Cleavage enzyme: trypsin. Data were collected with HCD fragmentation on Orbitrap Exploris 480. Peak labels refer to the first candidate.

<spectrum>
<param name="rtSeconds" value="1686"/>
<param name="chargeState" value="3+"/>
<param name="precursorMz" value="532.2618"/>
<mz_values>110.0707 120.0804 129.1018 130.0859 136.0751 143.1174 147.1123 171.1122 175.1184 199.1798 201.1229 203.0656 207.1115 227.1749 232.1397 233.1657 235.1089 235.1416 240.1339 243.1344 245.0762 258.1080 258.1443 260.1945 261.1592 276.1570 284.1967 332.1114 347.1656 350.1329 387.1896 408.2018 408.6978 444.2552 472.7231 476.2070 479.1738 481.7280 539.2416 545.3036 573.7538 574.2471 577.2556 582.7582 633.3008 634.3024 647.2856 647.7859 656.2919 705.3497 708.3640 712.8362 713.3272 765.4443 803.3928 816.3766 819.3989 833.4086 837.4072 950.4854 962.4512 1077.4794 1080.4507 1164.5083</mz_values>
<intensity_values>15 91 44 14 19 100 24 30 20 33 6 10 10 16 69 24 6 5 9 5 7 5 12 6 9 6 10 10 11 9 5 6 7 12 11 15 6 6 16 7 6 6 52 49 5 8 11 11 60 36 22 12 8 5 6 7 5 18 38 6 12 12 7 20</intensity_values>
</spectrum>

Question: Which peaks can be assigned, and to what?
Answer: 175.1184 = y1, 232.1397 = y2, 347.1656 = y3, 476.2070 = y4, 577.2556 = y5, 705.3497 = y6, 833.4086 = y7, 962.4512 = y8, 481.7280 = y8^2, 1077.4794 = y9, 539.2416 = y9^2, 1164.5083 = y10, 582.7582 = y10^2, 656.2919 = y11^2, 712.8362 = y12^2, 171.1122 = b2, 284.1967 = b3, 816.3766 = y7-NH3, 408.2018 = y7-H2O^2, 408.6978 = y7-NH3^2, 472.7231 = y8-H2O^2, 573.7538 = y10-H2O^2, 574.2471 = y10-NH3^2, 647.2856 = y11-H2O^2, 143.1174 = a2, 199.1798 = int LI-CO, 203.0656 = int SD, 207.1115 = int FS-CO, 227.1749 = int LI, 233.1657 = int IF-CO, 235.1089 = int FS, 245.0762 = int DE, 258.1080 = int EQ, 261.1592 = int IF, 350.1329 = int FSD, 479.1738 = int FSDE, 120.0804 = Imm-F, 647.7859 = y11-H2O^2 isotope

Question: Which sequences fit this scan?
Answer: GLIFSDEQKTEN(deam)GR - almost certain, 99%